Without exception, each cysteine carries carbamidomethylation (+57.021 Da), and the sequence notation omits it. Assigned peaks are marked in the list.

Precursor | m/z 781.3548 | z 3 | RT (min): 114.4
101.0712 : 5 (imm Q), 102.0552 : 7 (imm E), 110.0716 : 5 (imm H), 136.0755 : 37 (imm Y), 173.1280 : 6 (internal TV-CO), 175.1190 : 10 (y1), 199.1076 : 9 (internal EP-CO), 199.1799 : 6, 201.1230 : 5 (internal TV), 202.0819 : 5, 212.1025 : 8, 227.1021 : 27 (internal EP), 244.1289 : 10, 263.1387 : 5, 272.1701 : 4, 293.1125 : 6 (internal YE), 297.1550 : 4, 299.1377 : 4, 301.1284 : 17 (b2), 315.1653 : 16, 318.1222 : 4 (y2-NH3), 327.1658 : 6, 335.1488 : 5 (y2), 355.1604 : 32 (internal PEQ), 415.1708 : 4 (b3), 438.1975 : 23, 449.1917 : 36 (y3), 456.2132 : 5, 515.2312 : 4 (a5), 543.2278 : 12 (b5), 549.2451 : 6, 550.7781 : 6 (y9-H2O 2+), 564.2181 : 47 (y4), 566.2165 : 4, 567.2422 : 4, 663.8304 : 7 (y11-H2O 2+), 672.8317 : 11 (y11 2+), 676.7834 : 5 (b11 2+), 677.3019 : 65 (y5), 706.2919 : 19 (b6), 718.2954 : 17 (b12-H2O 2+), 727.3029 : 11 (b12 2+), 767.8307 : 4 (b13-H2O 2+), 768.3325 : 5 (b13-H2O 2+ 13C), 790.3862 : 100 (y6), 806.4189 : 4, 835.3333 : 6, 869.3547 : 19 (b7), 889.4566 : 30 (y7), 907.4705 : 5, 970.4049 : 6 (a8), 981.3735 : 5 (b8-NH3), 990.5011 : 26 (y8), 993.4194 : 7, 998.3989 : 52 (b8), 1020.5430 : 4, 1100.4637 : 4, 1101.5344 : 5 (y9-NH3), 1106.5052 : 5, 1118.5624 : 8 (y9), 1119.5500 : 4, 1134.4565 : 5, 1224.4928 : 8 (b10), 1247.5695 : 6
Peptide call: YHNGAYYEPEQTVLIDNCR, 99%
Formula: C102H148N28O34S
Mass error: -0.3 ppm
Source protein: IgGFc-binding protein (FCGBP, Q9Y6R7)
Location: 2789-2807
Residues the ladder does not order: Y1-H2, G4-A5, P9-E10

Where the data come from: The sample was prepared from Homo sapiens. The experiment used HCD for fragmentation.